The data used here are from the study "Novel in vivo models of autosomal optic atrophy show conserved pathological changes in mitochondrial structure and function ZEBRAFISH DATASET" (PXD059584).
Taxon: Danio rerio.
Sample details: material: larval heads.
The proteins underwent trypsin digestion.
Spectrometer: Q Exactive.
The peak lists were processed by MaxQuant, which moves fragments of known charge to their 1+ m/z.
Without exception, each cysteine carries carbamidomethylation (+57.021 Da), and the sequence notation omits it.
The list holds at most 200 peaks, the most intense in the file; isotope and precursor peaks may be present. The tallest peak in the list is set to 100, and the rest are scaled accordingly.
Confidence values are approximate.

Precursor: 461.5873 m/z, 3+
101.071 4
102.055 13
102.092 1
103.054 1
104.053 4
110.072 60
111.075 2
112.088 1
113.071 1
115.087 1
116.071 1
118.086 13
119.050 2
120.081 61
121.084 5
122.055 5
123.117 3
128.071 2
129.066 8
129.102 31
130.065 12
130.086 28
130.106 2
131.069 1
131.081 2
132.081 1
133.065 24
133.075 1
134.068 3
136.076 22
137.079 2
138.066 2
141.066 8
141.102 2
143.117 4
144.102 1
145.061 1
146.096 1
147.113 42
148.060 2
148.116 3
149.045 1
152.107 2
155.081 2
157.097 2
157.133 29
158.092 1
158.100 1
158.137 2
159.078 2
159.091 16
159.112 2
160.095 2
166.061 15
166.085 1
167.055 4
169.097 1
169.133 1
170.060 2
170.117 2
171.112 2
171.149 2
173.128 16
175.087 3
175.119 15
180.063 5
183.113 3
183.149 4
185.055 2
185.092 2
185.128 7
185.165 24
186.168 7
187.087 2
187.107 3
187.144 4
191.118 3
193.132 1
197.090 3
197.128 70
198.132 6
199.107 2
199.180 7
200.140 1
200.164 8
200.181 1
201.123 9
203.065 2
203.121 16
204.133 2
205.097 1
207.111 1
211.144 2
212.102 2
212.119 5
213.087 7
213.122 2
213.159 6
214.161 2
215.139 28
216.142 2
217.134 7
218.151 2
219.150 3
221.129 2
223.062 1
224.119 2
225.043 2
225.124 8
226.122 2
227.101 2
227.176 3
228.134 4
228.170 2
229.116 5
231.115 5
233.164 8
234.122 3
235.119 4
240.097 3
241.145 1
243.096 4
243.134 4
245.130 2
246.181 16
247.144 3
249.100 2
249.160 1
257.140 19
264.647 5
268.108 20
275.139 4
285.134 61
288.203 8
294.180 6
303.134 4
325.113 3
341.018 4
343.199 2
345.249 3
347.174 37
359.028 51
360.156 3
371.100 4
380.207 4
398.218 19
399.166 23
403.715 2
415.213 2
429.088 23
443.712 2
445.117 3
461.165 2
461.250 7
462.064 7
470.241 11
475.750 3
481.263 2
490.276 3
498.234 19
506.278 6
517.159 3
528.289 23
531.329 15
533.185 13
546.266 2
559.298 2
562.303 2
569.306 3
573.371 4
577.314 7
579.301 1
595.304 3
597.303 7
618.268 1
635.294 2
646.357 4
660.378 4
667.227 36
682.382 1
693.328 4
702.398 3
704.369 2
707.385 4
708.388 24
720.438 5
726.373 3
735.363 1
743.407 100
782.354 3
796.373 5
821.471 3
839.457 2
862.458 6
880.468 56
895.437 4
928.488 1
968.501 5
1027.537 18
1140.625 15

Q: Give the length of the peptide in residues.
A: 11 residues.

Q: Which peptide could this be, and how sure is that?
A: ELLFHPDWVVK (prob. 99%)

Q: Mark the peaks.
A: [(147.11, "y1"), (246.18, "y2"), (345.25, "y3"), (173.13, "y3 2+"), (531.33, "y4"), (646.36, "y5"), (743.41, "y6"), (880.47, "y7"), (1027.54, "y8"), (1140.63, "y9"), (243.13, "b2"), (129.10, "y1-H2O"), (130.09, "y1-NH3"), (228.17, "y2-H2O"), (862.46, "y7-H2O"), (562.30, "y9-NH3 2+"), (225.12, "b2-H2O"), (102.06, "a1"), (215.14, "a2"), (398.22, "int(LFH)"), (399.17, "int(PDW)"), (498.23, "int(PDWV)"), (597.30, "int(PDWVV)"), (110.07, "imm H"), (120.08, "imm F"), (159.09, "imm W"), (111.08, "imm H iso1"), (121.08, "imm F iso1"), (130.11, "y1-H2O iso1"), (148.12, "y1 iso1"), (160.10, "imm W iso1"), (216.14, "a2 iso1")]

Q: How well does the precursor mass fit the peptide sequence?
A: Computed m/z 461.5871, giving +0.5 ppm error.